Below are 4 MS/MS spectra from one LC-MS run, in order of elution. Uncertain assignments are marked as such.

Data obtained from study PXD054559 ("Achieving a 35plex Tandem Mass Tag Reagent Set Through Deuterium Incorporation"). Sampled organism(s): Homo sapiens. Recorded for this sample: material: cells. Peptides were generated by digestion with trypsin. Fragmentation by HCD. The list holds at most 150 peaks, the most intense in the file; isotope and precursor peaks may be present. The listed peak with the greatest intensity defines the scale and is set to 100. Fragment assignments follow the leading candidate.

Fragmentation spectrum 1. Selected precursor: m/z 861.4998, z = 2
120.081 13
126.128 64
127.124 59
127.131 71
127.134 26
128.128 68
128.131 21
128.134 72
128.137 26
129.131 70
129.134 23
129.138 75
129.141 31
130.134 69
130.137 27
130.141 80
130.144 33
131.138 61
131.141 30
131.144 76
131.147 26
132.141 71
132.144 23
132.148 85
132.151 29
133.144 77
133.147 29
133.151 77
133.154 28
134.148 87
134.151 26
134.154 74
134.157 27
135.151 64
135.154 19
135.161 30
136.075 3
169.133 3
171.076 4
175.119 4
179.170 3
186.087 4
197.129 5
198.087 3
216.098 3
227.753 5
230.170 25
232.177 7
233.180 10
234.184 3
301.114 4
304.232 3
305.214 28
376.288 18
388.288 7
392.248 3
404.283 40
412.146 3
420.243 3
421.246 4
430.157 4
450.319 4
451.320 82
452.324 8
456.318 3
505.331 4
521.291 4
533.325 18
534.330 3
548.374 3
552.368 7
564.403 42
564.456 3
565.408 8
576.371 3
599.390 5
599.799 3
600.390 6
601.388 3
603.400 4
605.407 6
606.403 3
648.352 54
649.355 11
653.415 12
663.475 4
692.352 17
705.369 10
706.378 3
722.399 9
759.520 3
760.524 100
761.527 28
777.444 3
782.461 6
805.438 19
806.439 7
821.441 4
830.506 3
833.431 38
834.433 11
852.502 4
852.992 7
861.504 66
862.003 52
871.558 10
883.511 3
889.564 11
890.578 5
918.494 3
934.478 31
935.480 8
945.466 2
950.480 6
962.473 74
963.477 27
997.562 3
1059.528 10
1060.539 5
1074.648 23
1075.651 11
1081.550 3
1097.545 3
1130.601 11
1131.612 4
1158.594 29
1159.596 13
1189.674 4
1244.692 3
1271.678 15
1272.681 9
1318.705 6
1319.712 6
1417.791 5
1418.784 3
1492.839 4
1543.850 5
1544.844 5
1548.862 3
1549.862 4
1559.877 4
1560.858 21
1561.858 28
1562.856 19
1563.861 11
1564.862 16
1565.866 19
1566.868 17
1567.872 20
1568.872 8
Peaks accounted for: 451.320 (y1+ +K[TMTpro]), 564.403 (y2+ +I), 663.475 (y3+ +V), 760.524 (y4+ +P), 889.564 (y5+ +E), 1074.648 (y7+ +GQ), 1189.674 (y8+ +N[Deamidated]), 1318.705 (y9+ +E), 404.283 (b1+ +[TMTpro]-V), 533.325 (b2+ +E), 648.352 (b3+ +N[Deamidated]), 705.369 (b4+ +G), 833.431 (b5+ +Q), 962.473 (b6+ +E), 1059.528 (b7+ +P), 1158.594 (b8+ +V), 1271.678 (b9+ +I), 871.558 (y5-H2O+), 376.288 (a1+), 505.331 (a2+), 805.438 (a5+), 934.478 (a6+), 1130.601 (a8+), 852.992 (precursor-NH3++), 861.504 (precursor++), 169.133 (internal PV-CO), 186.087 (internal GQ), 197.129 (internal PV), 301.114 (internal N[Deamidated]GQ), 430.157 (internal EN[Deamidated]GQ), 305.214 (tag ion), 126.128 (reporter), 127.124 (reporter), 127.131 (reporter), 127.134 (reporter), 128.128 (reporter), 128.131 (reporter), 128.134 (reporter), 128.137 (reporter), 129.131 (reporter), 129.134 (reporter), 129.138 (reporter), 129.141 (reporter), 130.134 (reporter), 130.137 (reporter), 130.141 (reporter), 130.144 (reporter), 131.138 (reporter), 131.141 (reporter), 131.144 (reporter), 131.147 (reporter), 132.141 (reporter), 132.144 (reporter), 132.148 (reporter), 132.151 (reporter), 133.144 (reporter), 133.147 (reporter), 133.151 (reporter), 133.154 (reporter), 134.148 (reporter), 134.151 (reporter), 134.154 (reporter), 134.157 (reporter), 135.151 (reporter), 135.154 (reporter), 135.161 (reporter), 452.324 (y1+ M+1), 534.330 (b2+ M+1), 565.408 (y2+ M+1), 649.355 (b3+ M+1), 706.378 (b4+ M+1), 761.527 (y4+ M+1), 806.439 (a5+ M+1), 834.433 (b5+ M+1), 862.003 (precursor++ M+1), 935.480 (a6+ M+1), 963.477 (b6+ M+1), 1060.539 (b7+ M+1), 1075.651 (y7+ M+1), 1131.612 (a8+ M+1), 1159.596 (b8+ M+1), 1272.681 (b9+ M+1), 1319.712 (y9+ M+1)
Shortlist:
1. [TMTpro]-VEN[Deamidated]GQEPVIK[TMTpro]: 0.99
Molecular formula: C64[13C]14H130N14[15N]4O24; From protein: Double-stranded RNA-specific adenosine deaminase (ADAR, P55265); Protein's organism: Homo sapiens; Order not shown by the fragments: none

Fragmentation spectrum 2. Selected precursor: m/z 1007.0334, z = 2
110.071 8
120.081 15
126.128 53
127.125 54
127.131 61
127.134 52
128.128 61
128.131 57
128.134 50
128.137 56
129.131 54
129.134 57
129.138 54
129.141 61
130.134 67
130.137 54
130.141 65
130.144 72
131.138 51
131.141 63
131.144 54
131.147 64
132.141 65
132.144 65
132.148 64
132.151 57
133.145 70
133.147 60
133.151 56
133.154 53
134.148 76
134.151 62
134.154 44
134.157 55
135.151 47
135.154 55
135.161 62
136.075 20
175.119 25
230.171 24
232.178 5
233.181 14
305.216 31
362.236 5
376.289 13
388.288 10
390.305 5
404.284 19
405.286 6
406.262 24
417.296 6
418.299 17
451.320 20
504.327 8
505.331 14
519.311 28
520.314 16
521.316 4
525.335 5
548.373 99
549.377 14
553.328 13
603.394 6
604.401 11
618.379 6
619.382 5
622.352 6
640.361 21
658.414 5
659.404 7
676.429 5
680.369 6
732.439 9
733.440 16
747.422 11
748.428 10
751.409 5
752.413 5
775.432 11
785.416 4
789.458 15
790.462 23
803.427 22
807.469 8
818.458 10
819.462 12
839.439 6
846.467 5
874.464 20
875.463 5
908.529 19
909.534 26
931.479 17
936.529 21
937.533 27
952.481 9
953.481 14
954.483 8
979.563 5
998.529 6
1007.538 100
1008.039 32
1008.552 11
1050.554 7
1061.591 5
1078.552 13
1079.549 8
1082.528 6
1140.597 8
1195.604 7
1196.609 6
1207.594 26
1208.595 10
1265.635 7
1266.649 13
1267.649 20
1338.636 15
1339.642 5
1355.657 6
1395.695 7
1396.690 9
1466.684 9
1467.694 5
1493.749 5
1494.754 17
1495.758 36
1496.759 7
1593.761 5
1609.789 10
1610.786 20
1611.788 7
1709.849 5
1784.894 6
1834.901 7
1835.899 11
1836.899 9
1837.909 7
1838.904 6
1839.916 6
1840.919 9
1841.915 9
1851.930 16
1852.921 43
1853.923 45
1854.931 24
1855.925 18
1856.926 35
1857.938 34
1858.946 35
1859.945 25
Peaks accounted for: 175.119 (y1+ +R), 680.369 (y6+), 751.409 (y7+ +A), 953.481 (y9+ +N[Deamidated]S), 1082.528 (y10+ +E), 1195.604 (y11+ +L), 1266.649 (y12+ +A), 1395.695 (y13+ +E), 1494.754 (y14+ +V), 1609.789 (y15+ +D), 404.284 (b1+ +[TMTpro]-V), 519.311 (b2+ +D), 618.379 (b3+ +V), 747.422 (b4+ +E), 818.458 (b5+ +A), 376.289 (a1+), 790.462 (a5+), 998.529 (precursor-NH3++), 136.075 (Imm-Y), 305.216 (tag ion), 126.128 (reporter), 127.125 (reporter), 127.131 (reporter), 127.134 (reporter), 128.128 (reporter), 128.131 (reporter), 128.134 (reporter), 128.137 (reporter), 129.131 (reporter), 129.134 (reporter), 129.138 (reporter), 129.141 (reporter), 130.134 (reporter), 130.137 (reporter), 130.141 (reporter), 130.144 (reporter), 131.138 (reporter), 131.141 (reporter), 131.144 (reporter), 131.147 (reporter), 132.141 (reporter), 132.144 (reporter), 132.148 (reporter), 132.151 (reporter), 133.145 (reporter), 133.147 (reporter), 133.151 (reporter), 133.154 (reporter), 134.148 (reporter), 134.151 (reporter), 134.154 (reporter), 134.157 (reporter), 135.151 (reporter), 135.154 (reporter), 135.161 (reporter), 405.286 (b1+ M+1), 520.314 (b2+ M+1), 521.316 (b2+ M+2), 748.428 (b4+ M+1), 954.483 (y9+ M+1), 1196.609 (y11+ M+1), 1267.649 (y12+ M+1), 1396.690 (y13+ M+1)
Shortlist:
1. [TMTpro]-VDVEALEN[Deamidated]SAGATYIR: 0.80
2. something unlisted: 0.20

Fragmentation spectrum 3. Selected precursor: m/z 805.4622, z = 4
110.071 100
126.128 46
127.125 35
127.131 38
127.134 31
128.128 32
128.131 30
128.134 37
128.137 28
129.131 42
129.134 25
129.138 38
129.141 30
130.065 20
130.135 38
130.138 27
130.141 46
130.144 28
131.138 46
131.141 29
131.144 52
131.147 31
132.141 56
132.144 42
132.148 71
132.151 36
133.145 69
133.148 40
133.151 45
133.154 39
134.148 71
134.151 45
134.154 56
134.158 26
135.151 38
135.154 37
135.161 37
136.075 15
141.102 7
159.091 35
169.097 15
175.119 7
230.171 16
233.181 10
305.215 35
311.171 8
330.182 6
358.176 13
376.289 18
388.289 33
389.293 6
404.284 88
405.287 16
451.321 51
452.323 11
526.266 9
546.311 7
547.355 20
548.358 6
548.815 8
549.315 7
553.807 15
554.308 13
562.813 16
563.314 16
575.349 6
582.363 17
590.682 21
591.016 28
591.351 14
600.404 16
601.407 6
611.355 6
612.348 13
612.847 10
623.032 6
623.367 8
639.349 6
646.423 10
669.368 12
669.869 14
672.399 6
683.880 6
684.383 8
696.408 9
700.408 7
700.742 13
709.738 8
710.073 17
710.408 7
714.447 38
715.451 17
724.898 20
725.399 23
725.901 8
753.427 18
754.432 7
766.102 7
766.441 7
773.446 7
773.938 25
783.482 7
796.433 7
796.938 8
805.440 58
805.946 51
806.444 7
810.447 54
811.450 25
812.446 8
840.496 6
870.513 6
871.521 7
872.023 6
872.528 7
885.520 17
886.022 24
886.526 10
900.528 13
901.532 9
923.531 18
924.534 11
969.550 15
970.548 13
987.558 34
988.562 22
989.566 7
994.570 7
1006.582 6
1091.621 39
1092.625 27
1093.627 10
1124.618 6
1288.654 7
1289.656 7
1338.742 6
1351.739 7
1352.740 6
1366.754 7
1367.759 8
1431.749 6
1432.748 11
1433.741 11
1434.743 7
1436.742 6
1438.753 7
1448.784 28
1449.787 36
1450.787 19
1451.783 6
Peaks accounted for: 451.321 (y1+ +K[TMTpro]), 582.363 (y2+ +M), 696.408 (y3+ +N), 753.427 (y4+ +G), 810.447 (y5+ +G), 923.531 (y6+ +L), 994.570 (y7+ +A), 1091.621 (y8+ +P), 546.311 (y8++), 1351.739 (y10+ +PY), 1448.784 (y11+ +P), 724.898 (y11++), 404.284 (b1+ +[TMTpro]-V), 600.404 (b3+ +PV), 714.447 (b4+ +N), 900.528 (b5+ +W), 987.558 (b6+ +S), 1124.618 (b7+ +H), 562.813 (b7++), 612.348 (b8++ +V), 669.368 (b9++ +N), 885.520 (b10++ +K[TMTpro]), 590.682 (b10+++), 623.032 (b11+++ +P), 709.738 (b13+++ +PY), 969.550 (b6-H2O+), 553.807 (b7-H2O++), 376.289 (a1+), 872.528 (a5+), 141.102 (internal PA-CO), 169.097 (internal PA), 311.171 (internal PVN), 358.176 (internal PPY), 526.266 (internal PPYPA), 547.355 (internal NK[TMTpro]), 639.349 (internal PPYPAL), 646.423 (internal VNK[TMTpro]), 783.482 (internal HVNK[TMTpro]), 110.071 (Imm-H), 136.075 (Imm-Y), 159.091 (Imm-W), 305.215 (tag ion), 126.128 (reporter), 127.125 (reporter), 127.131 (reporter), 127.134 (reporter), 128.128 (reporter), 128.131 (reporter), 128.134 (reporter), 128.137 (reporter), 129.131 (reporter), 129.134 (reporter), 129.138 (reporter), 129.141 (reporter), 130.135 (reporter), 130.138 (reporter), 130.141 (reporter), 130.144 (reporter), 131.138 (reporter), 131.141 (reporter), 131.144 (reporter), 131.147 (reporter), 132.141 (reporter), 132.144 (reporter), 132.148 (reporter), 132.151 (reporter), 133.145 (reporter), 133.148 (reporter), 133.151 (reporter), 133.154 (reporter), 134.148 (reporter), 134.151 (reporter), 134.154 (reporter), 134.158 (reporter), 135.151 (reporter), 135.154 (reporter), 135.161 (reporter), 405.287 (b1+ M+1), 452.323 (y1+ M+1), 548.358 (internal NK[TMTpro] M+1), 554.308 (b7-H2O++ M+1), 563.314 (b7++ M+1), 591.016 (b10+++ M+1), 591.351 (b10+++ M+2), 601.407 (b3+ M+1), 612.847 (b8++ M+1), 623.367 (b11+++ M+1), 669.869 (b9++ M+1), 710.073 (b13+++ M+1), 710.408 (b13+++ M+2), 715.451 (b4+ M+1), 725.399 (y11++ M+1), 725.901 (y11++ M+2), 754.432 (y4+ M+1), 811.450 (y5+ M+1), 812.446 (y5+ M+2), 886.022 (b10++ M+1), 886.526 (b10++ M+2), 901.532 (b5+ M+1), 924.534 (y6+ M+1), 970.548 (b6-H2O+ M+1), 988.562 (b6+ M+1), 989.566 (b6+ M+2), 1092.625 (y8+ M+1), 1093.627 (y8+ M+2), 1352.740 (y10+ M+1), 1449.787 (y11+ M+1), 1450.787 (y11+ M+2), 1451.783 (y11+ M+3)
Shortlist:
1. [TMTpro]-VPVNWSHVNK[TMTpro]PPYPALGGNMK[TMTpro] at M+1: 0.99
Molecular formula: C130[13C]21H236N32[15N]6O36S; From protein: Plastin-1 (PLS1, Q14651); Protein's organism: Homo sapiens; Order not shown by the fragments: P2-V3, P12-Y13

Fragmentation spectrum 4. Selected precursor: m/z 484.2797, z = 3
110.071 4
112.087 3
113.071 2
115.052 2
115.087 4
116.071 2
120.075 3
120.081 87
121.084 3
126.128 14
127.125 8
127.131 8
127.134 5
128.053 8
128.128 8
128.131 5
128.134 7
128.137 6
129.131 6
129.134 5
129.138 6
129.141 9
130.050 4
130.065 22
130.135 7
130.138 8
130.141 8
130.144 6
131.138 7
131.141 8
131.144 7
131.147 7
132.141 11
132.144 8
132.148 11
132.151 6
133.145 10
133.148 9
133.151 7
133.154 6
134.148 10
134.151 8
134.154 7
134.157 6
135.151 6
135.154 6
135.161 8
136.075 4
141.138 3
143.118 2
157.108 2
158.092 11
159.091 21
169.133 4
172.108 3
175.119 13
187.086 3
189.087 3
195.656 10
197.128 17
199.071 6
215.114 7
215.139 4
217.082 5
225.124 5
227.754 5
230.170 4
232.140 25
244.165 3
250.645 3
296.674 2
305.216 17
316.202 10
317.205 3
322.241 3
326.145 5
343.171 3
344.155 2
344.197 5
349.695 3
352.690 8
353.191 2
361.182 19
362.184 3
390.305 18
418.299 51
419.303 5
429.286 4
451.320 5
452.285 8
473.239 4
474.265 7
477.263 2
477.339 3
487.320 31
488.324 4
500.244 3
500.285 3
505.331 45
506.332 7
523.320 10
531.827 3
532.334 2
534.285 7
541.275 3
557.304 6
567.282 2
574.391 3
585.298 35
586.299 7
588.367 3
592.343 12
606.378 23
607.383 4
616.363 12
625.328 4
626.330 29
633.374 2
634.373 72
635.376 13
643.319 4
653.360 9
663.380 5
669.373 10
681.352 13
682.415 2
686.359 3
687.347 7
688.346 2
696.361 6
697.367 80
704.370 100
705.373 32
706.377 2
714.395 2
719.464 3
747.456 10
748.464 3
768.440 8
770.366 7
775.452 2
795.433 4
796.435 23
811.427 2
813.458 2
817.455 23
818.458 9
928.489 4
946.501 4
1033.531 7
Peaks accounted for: 175.119 (y1+ +R), 232.140 (y2+ +G), 361.182 (y3+ +E), 474.265 (y4+ +L), 557.304 (y5+ +T[Dehydrated]), 704.370 (y6+ +F), 352.690 (y6++), 817.455 (y7+ +L), 946.501 (y8+ +E), 1033.531 (y9+ +S), 418.299 (b1+ +[TMTpro]-I), 505.331 (b2+ +S), 634.373 (b3+ +E), 747.456 (b4+ +L), 157.108 (y1-H2O+), 158.092 (y1-NH3+), 215.114 (y2-NH3+), 343.171 (y3-H2O+), 344.155 (y3-NH3+), 686.359 (y6-H2O+), 687.347 (y6-NH3+), 928.489 (y8-H2O+), 487.320 (b2-H2O+), 616.363 (b3-H2O+), 390.305 (a1+), 477.339 (a2+), 606.378 (a3+), 719.464 (a4+), 169.133 (internal T[Dehydrated]L-CO), 189.087 (internal SE-CO), 197.128 (internal T[Dehydrated]L), 199.071 (internal SE-H2O), 217.082 (internal SE), 344.197 (internal LFT[Dehydrated]), 473.239 (internal ELFT[Dehydrated]), 112.087 (Imm-R-NH3), 120.081 (Imm-F), 305.216 (tag ion), 126.128 (reporter), 127.125 (reporter), 127.131 (reporter), 127.134 (reporter), 128.128 (reporter), 128.131 (reporter), 128.134 (reporter), 128.137 (reporter), 129.131 (reporter), 129.134 (reporter), 129.138 (reporter), 129.141 (reporter), 130.135 (reporter), 130.138 (reporter), 130.141 (reporter), 130.144 (reporter), 131.138 (reporter), 131.141 (reporter), 131.144 (reporter), 131.147 (reporter), 132.141 (reporter), 132.144 (reporter), 132.148 (reporter), 132.151 (reporter), 133.145 (reporter), 133.148 (reporter), 133.151 (reporter), 133.154 (reporter), 134.148 (reporter), 134.151 (reporter), 134.154 (reporter), 134.157 (reporter), 135.151 (reporter), 135.154 (reporter), 135.161 (reporter), 121.084 (Imm-F M+1), 353.191 (y6++ M+1), 362.184 (y3+ M+1), 419.303 (b1+ M+1), 488.324 (b2-H2O+ M+1), 506.332 (b2+ M+1), 607.383 (a3+ M+1), 635.376 (b3+ M+1), 688.346 (y6-NH3+ M+1), 705.373 (y6+ M+1), 706.377 (y6+ M+2), 748.464 (b4+ M+1), 818.458 (y7+ M+1)
Shortlist:
1. [TMTpro]-ISELFT[Dehydrated]LEGR: 0.90
Molecular formula: C60[13C]7H108N14[15N]2O19; From protein: DNA polymerase epsilon catalytic subunit A (POLE, Q07864); Protein's organism: Homo sapiens; Order not shown by the fragments: none